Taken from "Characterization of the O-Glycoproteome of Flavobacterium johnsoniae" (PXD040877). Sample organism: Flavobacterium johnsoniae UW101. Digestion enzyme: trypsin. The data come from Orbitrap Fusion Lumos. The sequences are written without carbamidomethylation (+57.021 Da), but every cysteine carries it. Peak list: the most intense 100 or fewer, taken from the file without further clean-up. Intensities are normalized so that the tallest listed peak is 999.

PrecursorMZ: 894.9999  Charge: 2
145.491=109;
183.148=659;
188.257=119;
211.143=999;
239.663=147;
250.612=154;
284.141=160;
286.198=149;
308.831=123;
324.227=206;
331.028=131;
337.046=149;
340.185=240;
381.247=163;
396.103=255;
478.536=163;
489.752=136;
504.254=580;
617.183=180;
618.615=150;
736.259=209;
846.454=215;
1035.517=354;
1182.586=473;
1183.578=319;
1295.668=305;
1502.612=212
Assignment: LGIPLIFGFDVIHGYK, 0.90
Modifications: none | Formula: C89H133N19O20 | Intensity explained: 31% | Cleavages seen: 6 of 15 | Source protein: beta-glucosidase (Fjoh_3861, A5FD44) | Protein positions: 109-124
Interpreted peaks: 504.254 -> y4, 1182.586 -> y10, 1035.517 -> y9, 1295.668 -> y11, 324.227 -> internal IPL, 381.247 -> b4, 489.752 -> y8 2+